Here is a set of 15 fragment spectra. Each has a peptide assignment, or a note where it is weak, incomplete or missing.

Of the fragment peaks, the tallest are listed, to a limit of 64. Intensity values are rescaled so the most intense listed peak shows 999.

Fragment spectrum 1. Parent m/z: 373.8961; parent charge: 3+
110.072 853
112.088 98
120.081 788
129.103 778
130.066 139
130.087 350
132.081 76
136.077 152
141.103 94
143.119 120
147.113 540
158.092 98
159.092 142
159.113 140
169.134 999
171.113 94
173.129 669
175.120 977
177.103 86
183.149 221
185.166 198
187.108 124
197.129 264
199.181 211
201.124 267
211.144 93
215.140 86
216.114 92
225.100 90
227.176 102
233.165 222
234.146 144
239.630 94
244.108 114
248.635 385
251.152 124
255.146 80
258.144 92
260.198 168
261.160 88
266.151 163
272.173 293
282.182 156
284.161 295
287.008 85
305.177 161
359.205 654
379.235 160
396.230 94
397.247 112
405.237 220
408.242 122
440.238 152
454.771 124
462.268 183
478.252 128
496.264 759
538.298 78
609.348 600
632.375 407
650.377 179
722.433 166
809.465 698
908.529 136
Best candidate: LPVSILHSPR via the M+1 peak (strong)
Mods: none
Cleavages seen: 8 of 9
Fragment ions: 110.072 imm H, 112.088 imm R-NH3, 158.092 y1-NH3, 159.113 VS-CO internal, 169.134 PV-CO internal, 173.129 SI-CO internal, 175.120 y1, 183.149 a2, 187.108 VS internal, 197.129 PV internal, 199.181 IL-CO internal, 201.124 SI internal, 211.144 b2, 225.100 HS internal, 227.176 IL internal, 239.630 y4-H2O^2, 248.635 y4^2, 251.152 LH internal, 255.146 y2-NH3, 266.151 PVS-H2O internal, 272.173 y2, 284.161 PVS internal, 305.177 y5^2, 359.205 y3, 379.235 b4-H2O, 396.230 y7-H2O^2, 397.247 b4, 405.237 y7^2, 454.771 y8^2, 478.252 y4-H2O, 496.264 y4, 609.348 y5, 722.433 y6, 809.465 y7, 908.529 y8

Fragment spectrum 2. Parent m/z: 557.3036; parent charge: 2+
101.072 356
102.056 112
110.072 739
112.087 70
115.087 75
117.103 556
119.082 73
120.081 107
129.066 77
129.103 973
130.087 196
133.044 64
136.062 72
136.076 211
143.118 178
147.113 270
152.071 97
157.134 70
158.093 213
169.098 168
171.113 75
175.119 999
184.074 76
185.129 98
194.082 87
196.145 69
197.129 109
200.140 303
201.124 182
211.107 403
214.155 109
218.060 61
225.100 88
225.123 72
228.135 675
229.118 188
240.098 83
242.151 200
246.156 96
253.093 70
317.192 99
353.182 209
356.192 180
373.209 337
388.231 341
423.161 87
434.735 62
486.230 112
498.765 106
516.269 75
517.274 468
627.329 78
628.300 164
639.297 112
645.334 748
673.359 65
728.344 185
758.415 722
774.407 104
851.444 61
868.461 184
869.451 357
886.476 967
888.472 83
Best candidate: VQQLQEAAAR (very strong)
Mods: none
Cleavages seen: 8 of 9
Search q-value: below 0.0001
Protein match: Uncharacterized protein (NCU04059, Q7RZF8)
Fragment ions: 101.072 imm Q, 102.056 imm E, 112.087 imm R-NH3, 158.093 y1-NH3, 175.119 y1, 200.140 a2, 211.107 b2-NH3, 214.155 QL-CO internal, 228.135 b2, 242.151 QL internal, 246.156 y2, 317.192 y3, 356.192 b3, 388.231 y4, 434.735 y8-H2O^2, 498.765 y9-H2O^2, 517.274 y5, 627.329 y6-H2O, 628.300 y6-NH3, 645.334 y6, 758.415 y7, 868.461 b8, 869.451 y8-NH3, 886.476 y8

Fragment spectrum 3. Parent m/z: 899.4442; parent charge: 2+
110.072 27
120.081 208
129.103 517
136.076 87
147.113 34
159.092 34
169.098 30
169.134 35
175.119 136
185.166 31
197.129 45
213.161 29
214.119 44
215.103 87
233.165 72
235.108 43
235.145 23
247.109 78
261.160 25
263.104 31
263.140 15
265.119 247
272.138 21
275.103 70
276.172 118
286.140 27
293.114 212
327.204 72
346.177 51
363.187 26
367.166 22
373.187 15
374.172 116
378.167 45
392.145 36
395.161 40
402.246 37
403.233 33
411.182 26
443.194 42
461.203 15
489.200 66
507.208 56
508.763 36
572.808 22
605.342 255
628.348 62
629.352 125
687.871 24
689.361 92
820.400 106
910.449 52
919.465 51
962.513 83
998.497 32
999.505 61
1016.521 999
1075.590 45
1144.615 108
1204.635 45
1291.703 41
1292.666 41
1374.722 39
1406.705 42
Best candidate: EYVDFKPVMGTELNR (very strong)
Mods: none
Cleavages seen: 10 of 14
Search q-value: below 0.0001
Protein match: 4-amino-5-hydroxymethyl-2-methylpyrimidine phosphate synthase (nmt-1, A7UXC1)
Fragment ions: 120.081 imm F, 136.076 imm Y, 169.134 PV-CO internal, 175.119 y1, 197.129 PV internal, 215.103 VD internal, 235.108 DF-CO internal, 235.145 YV-CO internal, 263.104 DF internal, 263.140 YV internal, 265.119 a2, 272.138 y2-NH3, 275.103 b2-H2O, 276.172 FK internal, 293.114 b2, 374.172 b3-H2O, 378.167 YVD internal, 402.246 y3, 489.200 b4-H2O, 507.208 b4, 508.763 y9^2, 572.808 y10^2, 689.361 y6, 820.400 y7, 919.465 y8, 998.497 y9-H2O, 999.505 y9-NH3, 1016.521 y9, 1144.615 y10, 1406.705 y12

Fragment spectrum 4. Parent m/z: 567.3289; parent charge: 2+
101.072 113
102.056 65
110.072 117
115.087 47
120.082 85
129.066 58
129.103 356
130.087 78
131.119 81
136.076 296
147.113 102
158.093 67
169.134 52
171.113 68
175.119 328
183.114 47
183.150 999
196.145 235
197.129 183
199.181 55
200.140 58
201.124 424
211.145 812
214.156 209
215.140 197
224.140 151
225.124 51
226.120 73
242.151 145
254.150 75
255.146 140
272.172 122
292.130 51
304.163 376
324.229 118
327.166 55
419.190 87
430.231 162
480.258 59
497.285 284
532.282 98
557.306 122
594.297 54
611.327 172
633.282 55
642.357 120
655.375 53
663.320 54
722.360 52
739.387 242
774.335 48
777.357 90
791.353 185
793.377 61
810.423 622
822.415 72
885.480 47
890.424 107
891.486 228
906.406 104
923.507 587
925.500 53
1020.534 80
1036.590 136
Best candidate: PLIAQNPQPR (strong)
Mods: none
Cleavages seen: 8 of 9
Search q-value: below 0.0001
Protein match: Aflatoxin B1 aldehyde reductase member 2 (NCU07240, V5ILS1)
Fragment ions: 101.072 imm Q, 158.093 y1-NH3, 175.119 y1, 183.150 a2, 211.145 b2, 226.120 PQ internal, 255.146 y2-NH3, 272.172 y2, 324.229 b3, 480.258 y4-NH3, 497.285 y4, 594.297 y5-NH3, 611.327 y5, 722.360 y6-NH3, 739.387 y6, 810.423 y7, 923.507 y8, 1036.590 y9

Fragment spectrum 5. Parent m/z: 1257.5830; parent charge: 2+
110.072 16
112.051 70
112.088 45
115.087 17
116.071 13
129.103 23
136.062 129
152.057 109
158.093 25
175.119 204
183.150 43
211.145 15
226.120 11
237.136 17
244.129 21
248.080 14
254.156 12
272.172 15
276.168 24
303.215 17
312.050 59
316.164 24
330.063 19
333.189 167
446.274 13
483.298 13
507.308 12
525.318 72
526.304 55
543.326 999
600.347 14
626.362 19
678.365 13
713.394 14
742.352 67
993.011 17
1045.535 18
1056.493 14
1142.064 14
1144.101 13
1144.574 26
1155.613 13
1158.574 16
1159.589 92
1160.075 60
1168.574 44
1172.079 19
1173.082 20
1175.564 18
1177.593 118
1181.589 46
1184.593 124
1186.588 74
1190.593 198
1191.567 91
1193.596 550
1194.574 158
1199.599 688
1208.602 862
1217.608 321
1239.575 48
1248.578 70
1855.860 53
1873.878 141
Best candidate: ENTSGPRPYAQTGVSGTST(+79.97)PIGTR (strong)
Mods: phosphorylation on T19
Cleavages seen: 6 of 23
Protein match: Ribonucleoside-diphosphate reductase large chain (rnr-1, Q9UW15)
Fragment ions: 112.088 imm R-NH3, 158.093 y1-NH3, 175.119 y1, 183.150 PI-CO internal, 211.145 PI internal, 226.120 GVS-H2O internal, 244.129 GVS internal, 276.168 y2, 316.164 y3-NH3, 333.189 y3, 446.274 y4, 525.318 y5-H2O, 526.304 y5-NH3, 543.326 y5, 626.362 y6-H3PO4, 713.394 y7-H3PO4, 742.352 b7, 993.011 y20-H3PO4^2, 1208.602 precursor-H3PO4^2, 1248.578 precursor-H2O^2, 1873.878 b19-H3PO4

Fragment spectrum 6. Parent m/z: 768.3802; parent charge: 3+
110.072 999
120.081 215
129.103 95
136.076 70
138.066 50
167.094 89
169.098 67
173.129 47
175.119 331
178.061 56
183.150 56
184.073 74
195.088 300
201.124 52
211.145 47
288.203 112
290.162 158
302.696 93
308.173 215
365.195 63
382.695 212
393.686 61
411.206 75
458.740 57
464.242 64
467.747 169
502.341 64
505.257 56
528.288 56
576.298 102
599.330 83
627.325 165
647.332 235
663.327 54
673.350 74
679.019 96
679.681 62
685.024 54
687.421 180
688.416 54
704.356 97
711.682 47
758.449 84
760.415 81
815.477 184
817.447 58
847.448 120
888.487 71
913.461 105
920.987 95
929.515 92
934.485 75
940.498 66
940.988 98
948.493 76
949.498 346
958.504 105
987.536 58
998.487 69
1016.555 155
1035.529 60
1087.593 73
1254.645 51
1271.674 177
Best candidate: LGHGSSLRGS(+79.97)PSASNGAGQTLLR (moderate) or LGHGSS(+79.97)LRGSPSASNGAGQTLLR (very weak) or LGHGS(+79.97)SLRGSPSASNGAGQTLLR (very weak)
The site of the modification is ambiguous.
Protein match: ubiquitinyl hydrolase 1 (NCU00480, Q7RWU7)
Fragment ions, taking the likeliest candidate: 110.072 imm H, 167.094 GH-CO internal, 173.129 SL-CO internal, 175.119 y1, 195.088 GH internal, 201.124 SL internal, 288.203 y2, 290.162 b3-H2O, 308.173 b3, 365.195 b4, 467.747 b10-H3PO4^2, 502.341 y4, 627.325 y13-H2O^2, 687.421 y6, 711.682 y21^3, 758.449 y7, 815.477 y8, 847.448 b9-H2O, 920.987 y19-H3PO4^2, 929.515 y9, 934.485 b10-H3PO4, 949.498 y20-H3PO4^2, 998.487 y20^2, 1016.555 y10, 1087.593 y11, 1254.645 y13-NH3, 1271.674 y13

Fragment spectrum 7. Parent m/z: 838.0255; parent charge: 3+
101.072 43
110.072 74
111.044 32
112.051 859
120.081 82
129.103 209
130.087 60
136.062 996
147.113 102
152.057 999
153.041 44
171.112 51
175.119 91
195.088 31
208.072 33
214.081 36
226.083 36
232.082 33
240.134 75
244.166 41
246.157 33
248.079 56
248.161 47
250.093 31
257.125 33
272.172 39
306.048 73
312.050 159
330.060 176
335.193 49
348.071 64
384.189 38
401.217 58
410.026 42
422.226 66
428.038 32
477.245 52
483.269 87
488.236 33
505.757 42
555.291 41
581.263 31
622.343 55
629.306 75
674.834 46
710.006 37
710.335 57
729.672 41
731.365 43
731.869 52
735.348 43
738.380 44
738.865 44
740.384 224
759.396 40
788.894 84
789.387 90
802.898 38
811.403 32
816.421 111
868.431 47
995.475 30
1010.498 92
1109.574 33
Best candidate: IGS(+79.97)SGS(+79.97)QNQQQQVGHGHSLSSTK (weak) or IGSS(+79.97)GS(+79.97)QNQQQQVGHGHSLSSTK (very weak)
The site of the modification is ambiguous.
Protein match: Autophagy-related protein 29 (NCU02024, Q7SF40)
Fragment ions, taking the likeliest candidate: 101.072 imm Q, 110.072 imm H, 129.103 y1-H2O, 130.087 y1-NH3, 147.113 y1, 171.112 b2, 240.134 b3-H3PO4, 248.161 y2, 335.193 y3, 384.189 b5-H3PO4, 422.226 y4, 477.245 y9^2, 505.757 y10^2, 555.291 y11^2, 622.343 y6, 674.834 y13-NH3^2, 738.380 y14-H2O^2, 738.865 y14-NH3^2, 759.396 y7, 802.898 y15-NH3^2, 811.403 y15^2, 816.421 y8, 868.431 y16^2, 995.475 y19-H3PO4^2, 1010.498 y10, 1109.574 y11

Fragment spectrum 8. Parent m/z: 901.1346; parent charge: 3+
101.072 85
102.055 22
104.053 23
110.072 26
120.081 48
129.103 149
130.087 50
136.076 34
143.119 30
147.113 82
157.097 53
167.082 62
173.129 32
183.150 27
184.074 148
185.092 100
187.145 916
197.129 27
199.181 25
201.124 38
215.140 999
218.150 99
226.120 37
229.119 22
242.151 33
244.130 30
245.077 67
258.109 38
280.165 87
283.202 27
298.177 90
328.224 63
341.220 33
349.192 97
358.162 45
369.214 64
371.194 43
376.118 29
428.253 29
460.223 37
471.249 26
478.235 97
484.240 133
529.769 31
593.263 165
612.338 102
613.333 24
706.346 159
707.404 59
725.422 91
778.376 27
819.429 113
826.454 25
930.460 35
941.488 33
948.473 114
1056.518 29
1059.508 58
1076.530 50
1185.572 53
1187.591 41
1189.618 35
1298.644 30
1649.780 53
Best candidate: TLIPSLADKITDDELQELLDEMAK (very strong)
Mods: none
Cleavages seen: 12 of 23
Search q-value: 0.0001
Protein match: DNA-directed RNA polymerase II polypeptide (NCU09378, Q7SCW6)
Fragment ions: 101.072 imm Q, 102.055 imm E, 104.053 imm M, 129.103 y1-H2O, 130.087 y1-NH3, 147.113 y1, 157.097 PS-CO internal, 167.082 PS-H2O internal, 185.092 PS internal, 187.145 a2, 197.129 b2-H2O, 201.124 y2-NH3, 215.140 b2, 218.150 y2, 229.119 LD internal, 242.151 LQ internal, 244.130 DK internal, 245.077 DE internal, 258.109 QE internal, 280.165 IPS-H2O internal, 298.177 IPS internal, 328.224 b3, 349.192 y3, 358.162 DEL internal, 369.214 PSLA internal, 371.194 ELQ internal, 376.118 DEM internal, 428.253 LADK internal, 460.223 y4-H2O, 471.249 ELLD internal, 478.235 y4, 484.240 PSLAD internal, 529.769 y9-H2O^2, 593.263 y5, 612.338 PSLADK internal, 706.346 y6, 819.429 y7, 930.460 y8-H2O, 948.473 y8, 1059.508 y9-NH3, 1076.530 y9, 1187.591 y21^2, 1189.618 y10

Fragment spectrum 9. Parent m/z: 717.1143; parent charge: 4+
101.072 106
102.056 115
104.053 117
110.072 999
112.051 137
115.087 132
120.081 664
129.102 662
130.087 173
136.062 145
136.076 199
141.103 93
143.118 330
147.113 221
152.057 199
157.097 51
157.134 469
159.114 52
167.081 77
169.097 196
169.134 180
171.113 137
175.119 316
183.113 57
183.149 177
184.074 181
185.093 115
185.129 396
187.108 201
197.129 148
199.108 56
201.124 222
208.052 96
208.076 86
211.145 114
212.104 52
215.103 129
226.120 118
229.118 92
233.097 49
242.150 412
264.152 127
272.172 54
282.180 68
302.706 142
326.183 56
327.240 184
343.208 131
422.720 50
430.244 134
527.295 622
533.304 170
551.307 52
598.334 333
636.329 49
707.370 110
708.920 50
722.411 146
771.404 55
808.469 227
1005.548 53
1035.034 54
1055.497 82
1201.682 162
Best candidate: LAGIMTLGGLHNNHHPVAGS(+79.97)PIAPSPAR (strong)
Mods: phosphorylation on S20
Cleavages seen: 8 of 27
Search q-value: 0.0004
Protein match: Telomeric repeat binding factor 1 (NCU03416, Q1K5E8)
Fragment ions: 104.053 imm M, 110.072 imm H, 157.134 a2, 175.119 y1, 185.129 b2, 242.150 b3, 264.152 y5^2, 282.180 PIA internal, 326.183 y3-NH3, 343.208 y3, 430.244 y4, 527.295 y5, 598.334 y6, 808.469 y8, 1005.548 y11-H3PO4, 1201.682 y13-H3PO4

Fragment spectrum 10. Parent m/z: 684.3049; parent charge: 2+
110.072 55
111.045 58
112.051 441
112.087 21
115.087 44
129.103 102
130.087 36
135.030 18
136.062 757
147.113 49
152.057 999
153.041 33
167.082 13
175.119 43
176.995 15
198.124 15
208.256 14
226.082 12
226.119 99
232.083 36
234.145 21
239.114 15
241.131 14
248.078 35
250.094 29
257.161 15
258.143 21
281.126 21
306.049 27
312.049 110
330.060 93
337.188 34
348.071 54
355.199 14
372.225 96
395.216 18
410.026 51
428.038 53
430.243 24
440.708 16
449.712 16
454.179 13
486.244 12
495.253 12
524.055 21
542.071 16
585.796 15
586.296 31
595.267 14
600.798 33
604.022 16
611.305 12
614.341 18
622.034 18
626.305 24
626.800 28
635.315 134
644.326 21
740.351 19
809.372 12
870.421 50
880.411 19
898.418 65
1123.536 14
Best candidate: THRFS(+79.97)ESAPQK (moderate) or THRFSES(+79.97)APQK (very weak)
The site of the modification is ambiguous.
Protein match: Nitrogen catabolic enzyme regulatory protein (nit-2, P19212)
Fragment ions, taking the likeliest candidate: 110.072 imm H, 112.087 imm R-NH3, 129.103 y1-H2O, 130.087 y1-NH3, 147.113 y1, 239.114 b2, 257.161 y2-H2O, 258.143 y2-NH3, 355.199 y3-NH3, 372.225 y3, 395.216 b3, 449.712 b8-H3PO4^2, 454.179 b7-H2O^2, 611.305 b5-H3PO4, 635.315 precursor-H3PO4^2, 740.351 b6-H3PO4, 898.418 b8-H3PO4, 1123.536 b10-H3PO4

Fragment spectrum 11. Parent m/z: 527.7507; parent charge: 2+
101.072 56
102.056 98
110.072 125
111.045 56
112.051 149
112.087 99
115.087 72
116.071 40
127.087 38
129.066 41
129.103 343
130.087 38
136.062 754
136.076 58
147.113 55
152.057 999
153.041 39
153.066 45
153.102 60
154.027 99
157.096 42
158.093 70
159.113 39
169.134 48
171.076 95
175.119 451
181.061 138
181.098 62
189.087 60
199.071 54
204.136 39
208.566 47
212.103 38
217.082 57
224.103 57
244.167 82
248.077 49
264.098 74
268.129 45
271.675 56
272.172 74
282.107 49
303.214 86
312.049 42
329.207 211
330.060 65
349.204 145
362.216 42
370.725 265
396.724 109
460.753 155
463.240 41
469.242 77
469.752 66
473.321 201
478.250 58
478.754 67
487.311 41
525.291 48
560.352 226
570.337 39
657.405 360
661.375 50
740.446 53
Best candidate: EST(+79.97)PSGIKR (very strong)
Mods: phosphorylation on T3
Cleavages seen: 6 of 8
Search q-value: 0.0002
Protein match: tRNA-splicing endonuclease (NCU02036, Q1K916)
Fragment ions: 102.056 a1, 112.087 imm R-NH3, 158.093 y1-NH3, 175.119 y1, 189.087 a2, 199.071 b2-H2O, 217.082 b2, 271.675 y5-H2O^2, 303.214 y2, 329.207 y6^2, 370.725 y7-H3PO4^2, 473.321 y4, 560.352 y5, 657.405 y6, 740.446 y7-H3PO4

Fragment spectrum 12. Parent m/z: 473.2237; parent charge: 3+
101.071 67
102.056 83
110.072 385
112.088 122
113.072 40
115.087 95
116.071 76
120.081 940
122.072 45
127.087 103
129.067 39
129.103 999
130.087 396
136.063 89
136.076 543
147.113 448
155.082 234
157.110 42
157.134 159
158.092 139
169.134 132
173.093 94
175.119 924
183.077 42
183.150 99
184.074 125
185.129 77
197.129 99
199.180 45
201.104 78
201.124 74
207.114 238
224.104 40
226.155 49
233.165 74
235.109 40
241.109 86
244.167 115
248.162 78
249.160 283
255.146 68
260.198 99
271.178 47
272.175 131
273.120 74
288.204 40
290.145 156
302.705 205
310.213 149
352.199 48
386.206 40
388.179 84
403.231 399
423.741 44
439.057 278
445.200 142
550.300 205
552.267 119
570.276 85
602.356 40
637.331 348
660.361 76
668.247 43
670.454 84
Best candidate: KPGS(+79.97)MSLSFLDR (weak) or KPGSMS(+79.97)LSFLDR (weak)
The site of the modification is ambiguous.
Protein match: KH domain-containing protein (NCU05266, Q7S859)
Fragment ions, taking the likeliest candidate: 112.088 imm R-NH3, 120.081 imm F, 157.110 y1-H2O, 158.092 y1-NH3, 175.119 y1, 226.155 b2, 273.120 y2-NH3, 290.145 y2, 352.199 b4-H3PO4, 386.206 y3-NH3, 403.231 y3, 550.300 y4, 570.276 b6-H3PO4, 637.331 y5, 668.247 b6

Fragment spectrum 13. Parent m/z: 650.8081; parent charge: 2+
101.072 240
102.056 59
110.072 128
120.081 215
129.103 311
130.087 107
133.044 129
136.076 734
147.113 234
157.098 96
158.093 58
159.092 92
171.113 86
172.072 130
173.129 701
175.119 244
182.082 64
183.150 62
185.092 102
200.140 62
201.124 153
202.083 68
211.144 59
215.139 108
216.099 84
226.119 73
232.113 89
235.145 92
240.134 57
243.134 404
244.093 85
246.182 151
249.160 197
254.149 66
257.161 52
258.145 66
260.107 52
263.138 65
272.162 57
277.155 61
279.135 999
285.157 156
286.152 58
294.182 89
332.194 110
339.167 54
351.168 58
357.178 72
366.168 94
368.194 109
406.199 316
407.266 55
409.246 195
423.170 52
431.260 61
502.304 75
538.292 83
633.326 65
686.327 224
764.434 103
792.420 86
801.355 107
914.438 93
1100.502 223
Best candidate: TVGELDFNSYR (strong)
Mods: none
Cleavages seen: 6 of 10
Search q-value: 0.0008
Protein match: DNA damage-binding protein 1 (dim-8, Q7S9R0)
Fragment ions: 102.056 imm E, 120.081 imm F, 136.076 imm Y, 158.093 y1-NH3, 173.129 a2, 175.119 y1, 201.124 b2, 240.134 b3-H2O, 258.145 b3, 686.327 y5, 801.355 y6, 914.438 y7, 1100.502 y9

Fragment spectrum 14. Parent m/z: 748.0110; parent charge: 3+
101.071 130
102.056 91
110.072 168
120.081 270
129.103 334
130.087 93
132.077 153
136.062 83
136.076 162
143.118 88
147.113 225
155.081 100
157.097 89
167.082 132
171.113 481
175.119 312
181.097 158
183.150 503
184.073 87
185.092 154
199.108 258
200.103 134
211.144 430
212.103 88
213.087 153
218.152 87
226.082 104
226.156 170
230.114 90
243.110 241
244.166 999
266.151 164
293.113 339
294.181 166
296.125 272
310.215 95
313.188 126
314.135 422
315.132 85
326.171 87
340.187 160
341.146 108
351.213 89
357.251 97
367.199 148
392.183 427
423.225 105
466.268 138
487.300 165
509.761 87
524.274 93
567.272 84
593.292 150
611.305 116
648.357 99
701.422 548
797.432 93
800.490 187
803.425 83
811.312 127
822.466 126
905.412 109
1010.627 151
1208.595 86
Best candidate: RTSS(+79.97)NGQLVGSGIGDYATHGGK (very weak) or RTS(+79.97)SNGQLVGSGIGDYATHGGK (very weak) or RT(+79.97)SSNGQLVGSGIGDYATHGGK (very weak)
The site of the modification is ambiguous.
Fragment ions, taking the likeliest candidate: 101.071 imm Q, 110.072 imm H, 129.103 y1-H2O, 130.087 y1-NH3, 136.076 imm Y, 147.113 y1, 509.761 y10^2, 811.312 b7, 905.412 y9

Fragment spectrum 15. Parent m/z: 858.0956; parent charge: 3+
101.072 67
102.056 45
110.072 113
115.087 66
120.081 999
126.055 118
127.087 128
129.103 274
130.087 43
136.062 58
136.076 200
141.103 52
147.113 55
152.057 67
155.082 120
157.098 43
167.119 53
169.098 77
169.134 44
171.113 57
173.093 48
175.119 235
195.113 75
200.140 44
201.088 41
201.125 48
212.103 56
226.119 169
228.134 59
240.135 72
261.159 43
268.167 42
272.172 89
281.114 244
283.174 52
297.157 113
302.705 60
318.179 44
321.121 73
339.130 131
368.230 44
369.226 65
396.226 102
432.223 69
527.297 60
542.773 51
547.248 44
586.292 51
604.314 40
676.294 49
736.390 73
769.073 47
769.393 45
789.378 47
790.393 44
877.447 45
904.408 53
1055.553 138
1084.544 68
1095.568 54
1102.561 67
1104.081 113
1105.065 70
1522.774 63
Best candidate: LGPPPSSSRPSLLT(+79.97)PQSSVISNDR (weak) or LGPPPSSSRPS(+79.97)LLTPQSSVISNDR (very weak) or LGPPPS(+79.97)SSRPSLLTPQSSVISNDR (very weak) or LGPPPSSS(+79.97)RPSLLTPQSSVISNDR (very weak)
The site of the modification is ambiguous.
Fragment ions, taking the likeliest candidate: 101.072 imm Q, 171.113 b2, 175.119 y1, 268.167 b3, 542.773 y10-H2O^2, 586.292 y5-H2O, 604.314 y5, 790.393 y7, 877.447 y8, 1055.553 y20-H3PO4^2, 1084.544 y10-H2O, 1102.561 y10, 1104.081 y21-H3PO4^2

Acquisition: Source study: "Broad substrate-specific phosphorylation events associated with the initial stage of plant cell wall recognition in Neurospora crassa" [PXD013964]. Source organism: Neurospora crassa. Proteins were cut into peptides with trypsin. MS used: Q Exactive.